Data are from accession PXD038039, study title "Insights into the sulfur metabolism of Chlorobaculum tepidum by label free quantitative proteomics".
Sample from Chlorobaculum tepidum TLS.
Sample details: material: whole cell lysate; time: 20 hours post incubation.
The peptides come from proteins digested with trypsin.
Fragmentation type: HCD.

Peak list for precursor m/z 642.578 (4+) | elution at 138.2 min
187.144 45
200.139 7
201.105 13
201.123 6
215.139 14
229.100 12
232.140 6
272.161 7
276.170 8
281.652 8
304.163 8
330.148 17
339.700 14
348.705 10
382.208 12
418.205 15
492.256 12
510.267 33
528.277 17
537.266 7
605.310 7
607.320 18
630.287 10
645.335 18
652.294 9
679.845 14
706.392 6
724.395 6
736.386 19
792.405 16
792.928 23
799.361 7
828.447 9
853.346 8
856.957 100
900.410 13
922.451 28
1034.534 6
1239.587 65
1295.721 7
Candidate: EAAKQPVPMTFKPEITFDDFQK, 90%
Molecular formula: C118H179N27O35S
Backbone bonds with an ion: 7 of 21
Species: Chlorobaculum tepidum
Residues whose order the peaks leave open: E1-Q5, P6-V7, P8-K12, P13-I15, D19-K22
Annotation:
537.266: y4
652.294: y5
799.361: y6
900.410: y7
1239.587: y10
922.451: y15++
528.277: b5
724.395: b7
382.208: b4-H2O
510.267: b5-H2O
607.320: b6-H2O
304.163: b6-H2O++
706.392: b7-H2O
330.148: int PMT
605.310: int PMTFK